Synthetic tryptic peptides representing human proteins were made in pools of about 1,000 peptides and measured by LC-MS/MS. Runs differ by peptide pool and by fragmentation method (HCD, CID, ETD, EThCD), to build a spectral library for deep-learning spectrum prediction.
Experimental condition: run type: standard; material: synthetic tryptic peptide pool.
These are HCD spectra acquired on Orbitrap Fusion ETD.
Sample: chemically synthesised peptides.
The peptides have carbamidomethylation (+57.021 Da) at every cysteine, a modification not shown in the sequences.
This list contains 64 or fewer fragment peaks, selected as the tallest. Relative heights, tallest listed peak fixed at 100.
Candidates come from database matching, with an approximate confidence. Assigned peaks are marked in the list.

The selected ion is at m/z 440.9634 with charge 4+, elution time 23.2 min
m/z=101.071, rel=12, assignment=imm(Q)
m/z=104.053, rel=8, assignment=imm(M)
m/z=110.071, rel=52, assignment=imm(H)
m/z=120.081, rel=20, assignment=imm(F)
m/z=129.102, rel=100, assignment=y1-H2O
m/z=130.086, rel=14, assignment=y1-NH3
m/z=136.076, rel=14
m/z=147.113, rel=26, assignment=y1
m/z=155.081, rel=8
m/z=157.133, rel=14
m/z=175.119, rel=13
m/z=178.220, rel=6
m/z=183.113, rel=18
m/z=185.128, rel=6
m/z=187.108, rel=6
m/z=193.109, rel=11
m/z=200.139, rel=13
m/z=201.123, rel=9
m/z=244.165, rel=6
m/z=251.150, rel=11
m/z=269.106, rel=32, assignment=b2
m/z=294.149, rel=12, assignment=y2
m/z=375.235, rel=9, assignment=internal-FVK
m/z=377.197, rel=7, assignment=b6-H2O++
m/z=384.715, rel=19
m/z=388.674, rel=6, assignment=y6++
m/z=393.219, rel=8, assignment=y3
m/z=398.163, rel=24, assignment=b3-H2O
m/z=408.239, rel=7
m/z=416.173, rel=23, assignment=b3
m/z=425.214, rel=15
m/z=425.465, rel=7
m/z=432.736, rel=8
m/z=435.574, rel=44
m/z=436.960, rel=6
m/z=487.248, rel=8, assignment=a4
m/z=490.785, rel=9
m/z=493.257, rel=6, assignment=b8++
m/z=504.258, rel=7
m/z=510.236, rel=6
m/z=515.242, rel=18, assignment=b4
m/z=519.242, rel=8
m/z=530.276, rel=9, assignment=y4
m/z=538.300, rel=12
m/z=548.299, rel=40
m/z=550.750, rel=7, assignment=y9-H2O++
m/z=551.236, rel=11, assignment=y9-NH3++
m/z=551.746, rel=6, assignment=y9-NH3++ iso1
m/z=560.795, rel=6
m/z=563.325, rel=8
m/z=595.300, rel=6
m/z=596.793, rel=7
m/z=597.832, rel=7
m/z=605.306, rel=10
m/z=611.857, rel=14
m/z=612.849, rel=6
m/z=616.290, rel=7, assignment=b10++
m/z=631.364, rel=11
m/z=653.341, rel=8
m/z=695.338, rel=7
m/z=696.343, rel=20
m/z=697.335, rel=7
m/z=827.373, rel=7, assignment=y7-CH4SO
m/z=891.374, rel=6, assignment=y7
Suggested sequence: HMFVKQVDMDHVM[Oxidation]K, very high
Calculated monoisotopic mass: 1759.8208 Da
Mass error: +2.1 ppm
Bond coverage: 9 of 13
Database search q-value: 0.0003
Measured neutral mass: 1759.824 Da
Order not shown by the fragments: H1-M2, K5-V7, M9-D10